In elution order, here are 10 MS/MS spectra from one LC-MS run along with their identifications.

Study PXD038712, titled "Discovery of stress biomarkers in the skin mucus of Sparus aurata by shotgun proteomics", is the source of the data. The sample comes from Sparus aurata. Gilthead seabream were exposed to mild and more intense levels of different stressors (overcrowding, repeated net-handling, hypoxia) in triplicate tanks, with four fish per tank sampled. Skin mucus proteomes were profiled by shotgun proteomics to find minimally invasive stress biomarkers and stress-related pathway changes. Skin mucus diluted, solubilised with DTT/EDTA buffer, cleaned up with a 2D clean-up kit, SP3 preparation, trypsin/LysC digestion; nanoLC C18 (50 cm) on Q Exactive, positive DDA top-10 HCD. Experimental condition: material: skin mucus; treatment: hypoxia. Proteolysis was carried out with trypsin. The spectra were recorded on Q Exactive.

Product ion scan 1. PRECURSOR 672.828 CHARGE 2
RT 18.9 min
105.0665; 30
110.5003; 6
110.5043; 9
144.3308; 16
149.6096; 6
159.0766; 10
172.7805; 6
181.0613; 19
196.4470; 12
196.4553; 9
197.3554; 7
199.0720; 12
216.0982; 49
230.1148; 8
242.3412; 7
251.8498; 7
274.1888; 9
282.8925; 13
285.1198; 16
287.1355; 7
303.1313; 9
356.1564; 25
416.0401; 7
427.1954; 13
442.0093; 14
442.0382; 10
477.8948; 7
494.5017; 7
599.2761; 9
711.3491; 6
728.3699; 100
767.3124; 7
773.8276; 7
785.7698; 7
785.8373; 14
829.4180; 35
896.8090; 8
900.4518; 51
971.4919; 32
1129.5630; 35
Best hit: SQSAAATPSSGGAPR (90%)
Formula: C53H89N19O22
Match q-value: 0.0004
Explained peaks: 728.37: y8; 900.45: y10; 216.10: b2; 1129.56: y13; 829.42: y9; 971.49: y11; 356.16: b4-H2O; 285.12: b3-H2O; 427.20: b5-H2O; 199.07: b2-NH3; 159.08: int(SA); 599.28: b7-H2O; 303.13: b3; 230.11: int(SAA); 287.14: int(QSA); 711.35: y8-NH3

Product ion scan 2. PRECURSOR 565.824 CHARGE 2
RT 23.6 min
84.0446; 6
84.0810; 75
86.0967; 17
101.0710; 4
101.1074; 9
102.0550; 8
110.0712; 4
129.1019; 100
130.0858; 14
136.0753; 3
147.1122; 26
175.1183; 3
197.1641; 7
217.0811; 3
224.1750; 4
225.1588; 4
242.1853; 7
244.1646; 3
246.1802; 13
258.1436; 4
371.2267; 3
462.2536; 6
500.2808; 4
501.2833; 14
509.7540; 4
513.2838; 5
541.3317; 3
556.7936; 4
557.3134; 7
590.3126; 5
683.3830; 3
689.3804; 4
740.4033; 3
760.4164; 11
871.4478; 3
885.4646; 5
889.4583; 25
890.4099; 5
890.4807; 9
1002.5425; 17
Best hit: KLEAVQSEVK (99%)
Formula: C49H87N13O17
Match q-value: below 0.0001
Explained peaks: 129.10: y1-H2O; 84.08: Imm-K-NH3; 147.11: y1; 889.46: y8; 1002.54: y9; 86.10: Imm-L/I; 130.09: y1-NH3; 246.18: y2; 760.42: y7; 101.11: a1; 102.06: Imm-E; 557.31: p-NH3++; 242.19: b2; 84.04: Imm-E-H2O; 462.25: y4; 885.46: b8; 590.31: y5; 689.38: y6; 101.07: Imm-Q; 225.16: b2-NH3; 224.18: b2-H2O; 871.45: y8-H2O; 541.33: b5; 217.08: int(SE); 371.23: b3

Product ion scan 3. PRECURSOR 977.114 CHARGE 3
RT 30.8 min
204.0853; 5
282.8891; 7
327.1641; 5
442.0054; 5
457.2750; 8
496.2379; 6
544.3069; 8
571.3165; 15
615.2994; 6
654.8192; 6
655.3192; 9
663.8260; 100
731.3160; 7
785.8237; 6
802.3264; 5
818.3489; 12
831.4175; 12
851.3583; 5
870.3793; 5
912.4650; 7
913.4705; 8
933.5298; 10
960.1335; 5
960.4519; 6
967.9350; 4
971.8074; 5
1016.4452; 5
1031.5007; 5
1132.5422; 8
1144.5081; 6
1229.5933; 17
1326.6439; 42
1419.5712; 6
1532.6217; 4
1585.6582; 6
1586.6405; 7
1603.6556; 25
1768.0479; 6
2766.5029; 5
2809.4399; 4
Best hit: KQDTEESPTQGSEDAPPTAEGTESPAAAK (90%)
Formula: C119H189N33O53
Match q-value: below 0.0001
Explained peaks: 663.83: y14++; 1326.64: y14; 1603.66: b15; 1229.59: y13; 818.35: b7; 831.42: y9; 655.32: y14-NH3++; 1132.54: y12; 544.31: y6; 457.28: y5; 1586.64: b15-NH3; 731.32: b6; 960.45: y10; 615.30: y13++; 654.82: y14-H2O++; 1585.66: b15-H2O; 496.24: int(PPTAE); 1144.51: b10; 1016.45: b9; 327.16: int(PTQ); 1031.50: y11; 802.33: b15++; 1532.62: b14

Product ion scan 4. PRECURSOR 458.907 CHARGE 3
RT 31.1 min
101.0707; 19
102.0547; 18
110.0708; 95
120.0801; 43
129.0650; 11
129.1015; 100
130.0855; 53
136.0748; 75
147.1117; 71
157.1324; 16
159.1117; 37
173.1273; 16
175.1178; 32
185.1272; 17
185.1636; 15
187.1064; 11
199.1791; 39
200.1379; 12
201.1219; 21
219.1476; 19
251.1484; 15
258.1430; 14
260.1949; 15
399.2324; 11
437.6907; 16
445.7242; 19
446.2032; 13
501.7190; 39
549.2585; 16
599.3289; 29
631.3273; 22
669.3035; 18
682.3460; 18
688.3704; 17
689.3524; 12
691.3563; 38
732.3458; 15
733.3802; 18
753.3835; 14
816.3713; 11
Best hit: HLDEQHNQLLK (90%)
Formula: C59H95N19O19
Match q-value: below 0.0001
Explained peaks: 129.10: y1-H2O; 110.07: Imm-H; 147.11: y1; 130.09: y1-NH3; 501.72: b8++; 101.07: Imm-Q; 102.05: Imm-E; 549.26: b9-H2O++; 437.69: b7++; 251.15: b2; 260.19: y2

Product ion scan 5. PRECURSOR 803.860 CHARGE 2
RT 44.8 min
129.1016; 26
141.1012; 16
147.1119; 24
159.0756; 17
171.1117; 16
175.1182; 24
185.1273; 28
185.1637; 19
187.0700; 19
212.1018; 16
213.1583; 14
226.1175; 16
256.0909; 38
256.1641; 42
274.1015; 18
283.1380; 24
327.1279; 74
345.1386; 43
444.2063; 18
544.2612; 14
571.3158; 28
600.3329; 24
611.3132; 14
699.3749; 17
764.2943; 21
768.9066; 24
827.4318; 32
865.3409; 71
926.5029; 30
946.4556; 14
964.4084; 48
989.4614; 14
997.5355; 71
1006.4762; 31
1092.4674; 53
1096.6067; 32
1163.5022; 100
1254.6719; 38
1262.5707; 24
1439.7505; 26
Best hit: DASAVAQVTC(+57.02)EENGR (99%)
Formula: C62H103N21O27S
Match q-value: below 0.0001
Explained peaks: 1163.50: y10; 327.13: b4-H2O; 865.34: y7; 1092.47: y9; 964.41: y8; 345.14: b4; 256.09: b3-H2O; 1262.57: y11; 175.12: y1; 764.29: y6; 187.07: b2; 274.10: b3; 444.21: b5; 159.08: a2; 171.11: int(AV)

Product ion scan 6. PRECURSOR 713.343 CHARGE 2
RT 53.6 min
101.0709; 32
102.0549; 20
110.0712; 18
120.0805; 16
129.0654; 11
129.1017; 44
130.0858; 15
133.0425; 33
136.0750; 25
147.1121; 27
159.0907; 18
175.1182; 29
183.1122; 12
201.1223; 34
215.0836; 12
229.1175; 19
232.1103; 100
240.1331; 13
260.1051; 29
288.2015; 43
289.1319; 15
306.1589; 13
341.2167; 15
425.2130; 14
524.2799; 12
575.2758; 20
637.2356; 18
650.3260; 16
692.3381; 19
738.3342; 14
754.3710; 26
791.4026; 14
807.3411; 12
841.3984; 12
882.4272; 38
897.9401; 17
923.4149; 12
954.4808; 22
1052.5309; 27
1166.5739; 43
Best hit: C(+57.02)VNGLQTEVSYR (99%)
Formula: C59H96N18O21S
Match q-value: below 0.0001
Explained peaks: 232.11: a2; 1166.57: y10; 882.43: y7; 201.12: int(EV-CO); 133.04: a1; 101.07: Imm-Q; 260.11: b2; 175.12: y1; 1052.53: y9; 754.37: y6; 136.08: Imm-Y; 575.28: y10-NH3++; 102.05: Imm-E; 229.12: int(EV); 425.21: y3; 524.28: y4

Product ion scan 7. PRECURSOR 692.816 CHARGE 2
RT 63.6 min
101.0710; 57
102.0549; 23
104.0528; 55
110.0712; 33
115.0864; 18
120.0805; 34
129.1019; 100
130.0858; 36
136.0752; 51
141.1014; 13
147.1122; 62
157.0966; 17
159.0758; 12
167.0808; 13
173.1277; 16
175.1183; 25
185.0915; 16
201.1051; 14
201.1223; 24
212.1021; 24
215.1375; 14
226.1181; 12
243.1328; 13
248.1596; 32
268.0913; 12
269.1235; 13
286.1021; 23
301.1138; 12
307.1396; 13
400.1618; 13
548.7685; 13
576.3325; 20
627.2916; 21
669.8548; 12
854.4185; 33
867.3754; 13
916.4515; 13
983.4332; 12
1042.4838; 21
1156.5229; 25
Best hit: MPNGMYDGSALTK (99%)
Formula: C58H93N15O20S2
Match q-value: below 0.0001
Explained peaks: 129.10: y1-H2O; 147.11: y1; 104.05: Imm-M; 136.08: Imm-Y; 130.09: y1-NH3; 854.42: y8; 248.16: y2; 1156.52: y11; 1042.48: y10; 627.29: y12++; 576.33: y6; 201.11: a2; 400.16: b4; 269.12: int(PNG)

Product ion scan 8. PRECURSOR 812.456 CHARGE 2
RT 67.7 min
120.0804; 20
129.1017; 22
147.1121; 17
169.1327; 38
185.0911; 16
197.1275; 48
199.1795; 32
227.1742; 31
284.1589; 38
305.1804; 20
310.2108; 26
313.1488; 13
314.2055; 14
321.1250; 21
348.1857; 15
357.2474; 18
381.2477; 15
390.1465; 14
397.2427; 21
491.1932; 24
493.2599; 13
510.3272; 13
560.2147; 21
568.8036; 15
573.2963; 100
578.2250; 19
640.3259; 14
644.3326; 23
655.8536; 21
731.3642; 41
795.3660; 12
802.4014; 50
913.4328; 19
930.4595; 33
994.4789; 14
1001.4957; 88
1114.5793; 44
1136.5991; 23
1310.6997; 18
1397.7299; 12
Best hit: LLSPVIAQASAPQSNK (99%)
Formula: C71H122N20O23
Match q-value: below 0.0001
Explained peaks: 573.30: y5; 1001.50: y10; 802.40: y8; 197.13: int(PV); 1114.58: y11; 731.36: y7; 169.13: int(PV-CO); 284.16: int(SPV); 930.46: y9; 199.18: a2; 227.17: b2; 310.21: int(PVI); 644.33: y6; 129.10: y1-H2O; 655.85: y13++; 397.24: int(LSPV); 913.43: y9-NH3; 1310.70: y13; 147.11: y1; 185.09: int(SP); 348.19: y3; 381.25: int(PVIA); 314.21: b3; 510.33: b5; 313.15: int(PQS); 1397.73: y14

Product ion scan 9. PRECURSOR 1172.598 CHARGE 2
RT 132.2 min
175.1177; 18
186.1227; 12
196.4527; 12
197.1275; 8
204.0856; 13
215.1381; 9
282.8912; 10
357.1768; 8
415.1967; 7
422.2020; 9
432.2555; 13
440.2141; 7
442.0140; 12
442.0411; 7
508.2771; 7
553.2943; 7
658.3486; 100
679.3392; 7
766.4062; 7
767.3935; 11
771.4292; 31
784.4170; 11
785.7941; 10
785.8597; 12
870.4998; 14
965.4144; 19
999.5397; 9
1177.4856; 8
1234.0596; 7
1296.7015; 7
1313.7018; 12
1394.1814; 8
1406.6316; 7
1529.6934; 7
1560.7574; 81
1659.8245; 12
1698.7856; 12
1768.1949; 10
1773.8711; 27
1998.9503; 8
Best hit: ELNTLNVSC(+57.02)NSLEVLPEGLSR (99%)
Formula: C98H166N28O36S
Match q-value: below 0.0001
Explained peaks: 658.35: y6; 1560.76: y14; 771.43: y7; 1773.87: y16; 175.12: y1; 870.50: y8; 432.26: y4; 1659.82: y15; 1313.70: y12; 784.42: b7; 767.39: b7-NH3; 999.54: y9; 215.14: a2; 357.18: b3; 766.41: b7-H2O; 553.29: b5-H2O; 440.21: b4-H2O

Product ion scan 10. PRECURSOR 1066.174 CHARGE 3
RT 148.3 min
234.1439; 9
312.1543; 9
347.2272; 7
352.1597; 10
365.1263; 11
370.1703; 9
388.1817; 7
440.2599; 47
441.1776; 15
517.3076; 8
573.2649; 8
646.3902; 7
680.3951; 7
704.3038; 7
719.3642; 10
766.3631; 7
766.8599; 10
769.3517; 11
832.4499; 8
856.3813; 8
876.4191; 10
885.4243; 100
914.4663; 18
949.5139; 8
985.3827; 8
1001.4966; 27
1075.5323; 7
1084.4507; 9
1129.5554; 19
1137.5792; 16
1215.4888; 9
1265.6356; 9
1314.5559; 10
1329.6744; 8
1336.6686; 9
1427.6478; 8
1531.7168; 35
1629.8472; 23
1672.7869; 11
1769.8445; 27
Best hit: C(+57.02)GFFPDNFVMVIPPMDSLQSGTTSQPPAR (90%)
Formula: C141H214N36O43S3
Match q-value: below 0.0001
Explained peaks: 885.42: y17++; 440.26: y4; 1001.50: y10; 1769.84: y17; 1129.56: y11; 914.47: y9; 441.18: int(PPMD); 365.13: b3; 1672.79: y16; 1314.56: b11; 876.42: y17-H2O++; 1084.45: b9; 1215.49: b10; 1329.67: y13; 985.38: b8; 1427.65: b12; 573.26: int(PDNFV); 704.30: int(PDNFVM)